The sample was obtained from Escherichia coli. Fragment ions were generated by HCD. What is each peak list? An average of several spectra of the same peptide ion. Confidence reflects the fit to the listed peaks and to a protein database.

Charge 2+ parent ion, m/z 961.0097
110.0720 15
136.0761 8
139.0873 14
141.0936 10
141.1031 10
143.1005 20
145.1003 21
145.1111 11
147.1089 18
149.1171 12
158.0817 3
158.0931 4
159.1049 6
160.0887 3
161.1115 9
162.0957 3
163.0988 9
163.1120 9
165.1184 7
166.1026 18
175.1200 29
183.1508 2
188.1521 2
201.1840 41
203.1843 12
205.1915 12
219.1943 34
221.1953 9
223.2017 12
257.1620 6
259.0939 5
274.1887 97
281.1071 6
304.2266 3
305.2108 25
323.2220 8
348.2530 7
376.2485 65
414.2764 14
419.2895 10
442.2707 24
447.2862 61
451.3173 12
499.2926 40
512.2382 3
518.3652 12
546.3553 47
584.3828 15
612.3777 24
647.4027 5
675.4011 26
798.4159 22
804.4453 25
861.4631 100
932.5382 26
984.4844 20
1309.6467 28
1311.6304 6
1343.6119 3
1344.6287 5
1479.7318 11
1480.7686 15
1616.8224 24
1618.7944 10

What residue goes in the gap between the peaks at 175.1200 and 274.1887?
Spacing 99.0687 -> valine (V), residue mass 99.0684.

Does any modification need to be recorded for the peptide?
Reportable modification: yes; an iTRAQ 8-plex tag on the N-terminus.

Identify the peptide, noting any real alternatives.
[iTRAQ8plex]-HGIPIDADYVFDVR 0.99

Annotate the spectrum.
110.0720: imm H; 136.0761: imm Y; 158.0931: y1-NH3; 175.1200: y1; 257.1620: y2-NH3; 274.1887: y2; 305.2108: tag ion; 414.2764: a1; 442.2707: b1; 499.2926: b2; 512.2382: internal PIDAD; 584.3828: a3; 612.3777: b3; 798.4159: y6; 984.4844: y8; 1309.6467: y11; 1479.7318: y13

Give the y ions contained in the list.
y1, y2, y6, y8, y11 and y13.

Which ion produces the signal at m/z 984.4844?
m/z 984.4844: y8, the last 8 residues (ADYVFDVR), charge 1+.

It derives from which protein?
RNase adapter protein RapZ (rapZ, P0A894), residues 171 to 184.